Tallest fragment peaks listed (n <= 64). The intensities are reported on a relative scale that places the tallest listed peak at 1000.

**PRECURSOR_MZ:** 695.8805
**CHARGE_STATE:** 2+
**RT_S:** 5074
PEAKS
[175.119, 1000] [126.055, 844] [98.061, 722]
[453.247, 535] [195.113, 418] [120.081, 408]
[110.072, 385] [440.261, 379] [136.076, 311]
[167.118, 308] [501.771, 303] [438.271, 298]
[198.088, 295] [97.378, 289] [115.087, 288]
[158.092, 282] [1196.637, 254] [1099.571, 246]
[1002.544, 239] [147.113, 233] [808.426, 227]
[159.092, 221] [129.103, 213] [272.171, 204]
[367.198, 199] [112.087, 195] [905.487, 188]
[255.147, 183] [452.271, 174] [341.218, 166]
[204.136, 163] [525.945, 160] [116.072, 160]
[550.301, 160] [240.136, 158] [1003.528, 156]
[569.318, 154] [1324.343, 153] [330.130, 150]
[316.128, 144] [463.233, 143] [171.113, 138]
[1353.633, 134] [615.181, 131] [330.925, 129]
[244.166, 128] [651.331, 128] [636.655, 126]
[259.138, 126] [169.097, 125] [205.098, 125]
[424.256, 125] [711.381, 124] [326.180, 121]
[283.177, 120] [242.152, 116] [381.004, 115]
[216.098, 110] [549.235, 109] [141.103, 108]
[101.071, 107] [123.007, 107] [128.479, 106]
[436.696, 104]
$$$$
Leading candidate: PPPPPPPAAEPPAR (0.99)
PTMs: none | Chemical formula: C65H99N17O17 | Theoretical neutral mass: 1389.7405 Da | Precursor mass error: +4.3 ppm | Share of listed intensity explained: 36% | Cleavages seen: 8 of 13 | Protein's organism: Chlamydomonas reinhardtii | Precursor neutral mass: 1389.746 Da | Peptide ends: one end was not made by the enzyme | Residues whose order the peaks leave open: A8-E10, P11-A13
Fragment matches:
  112.087 immonium R-NH3
  158.092 y1-NH3
  167.118 a2
  175.119 y1
  195.113 b2
  240.136 internal PAA
  326.180 y3-NH3
  440.261 y4
  453.247 y9^2
  501.771 y10^2
  550.301 y11^2
  711.381 y7
  808.426 y8
  905.487 y9
  1002.544 y10
  1099.571 y11
  1196.637 y12

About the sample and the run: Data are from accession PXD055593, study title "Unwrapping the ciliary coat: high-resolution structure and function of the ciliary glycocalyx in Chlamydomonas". The sample originates from Chlamydomonas reinhardtii. Sample details: strain: M32; genotype: wild type; material: isolated cilia. The proteins had been digested by trypsin. Spectra were recorded on Q Exactive HF using HCD fragmentation.